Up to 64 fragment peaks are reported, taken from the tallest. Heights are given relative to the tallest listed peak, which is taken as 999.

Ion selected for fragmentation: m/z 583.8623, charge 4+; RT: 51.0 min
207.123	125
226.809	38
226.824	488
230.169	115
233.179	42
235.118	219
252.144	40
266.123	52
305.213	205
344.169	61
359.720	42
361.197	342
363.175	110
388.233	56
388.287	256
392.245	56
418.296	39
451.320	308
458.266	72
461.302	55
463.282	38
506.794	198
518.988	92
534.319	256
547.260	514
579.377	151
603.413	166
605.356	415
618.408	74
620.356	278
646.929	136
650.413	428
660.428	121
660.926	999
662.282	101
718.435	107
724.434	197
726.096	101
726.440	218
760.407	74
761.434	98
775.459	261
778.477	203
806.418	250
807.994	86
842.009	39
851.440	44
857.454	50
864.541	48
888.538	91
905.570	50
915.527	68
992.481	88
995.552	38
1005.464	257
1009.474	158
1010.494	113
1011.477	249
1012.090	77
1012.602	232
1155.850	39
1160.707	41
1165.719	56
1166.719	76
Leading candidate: (+304.21)-SAAALGLK(+304.21)PHQAQK(+304.21) (99%)
Elemental formula: C86[13C]21H181N23[15N]6O27
Mass error: -0.3 ppm
Explained intensity: 50%
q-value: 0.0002
Source protein: Lipoprotein (Bd2427, Q6MKG6)
Protein's organism: Bdellovibrio bacteriovorus
Annotation: 207.123 [internal-PH-28], 235.118 [internal-PH], 266.123 [internal-HQ], 305.213 [intact tag], 363.175 [internal-PHQ], 392.245 [b1], 451.320 [y1], 458.266 [y5^2], 463.282 [b2], 506.794 [y6^2], 518.988 [b10^3], 534.319 [b3], 579.377 [y2], 603.413 [internal-GLK(+304.21)], 605.356 [b4], 650.413 [y3], 660.926 [b8^2], 718.435 [b5], 761.434 [y4-17], 775.459 [b6], 778.477 [y4], 807.994 [y9^2], 842.009 [b11^2], 864.541 [y10^2], 888.538 [b7], 915.527 [y5], 995.552 [y6-17], 1166.719 [prec^2]

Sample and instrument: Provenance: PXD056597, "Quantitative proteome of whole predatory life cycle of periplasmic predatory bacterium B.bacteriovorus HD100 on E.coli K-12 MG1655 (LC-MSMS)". The biological source of the sample is Bdellovibrio bacteriovorus HD100. The sample: strain: HD100 and K-12 MG1655; material: cell pellet; genotype: wild type; medium: Ca/HEPES buffer. Enzyme: trypsin. MS instrument: Orbitrap Fusion Lumos.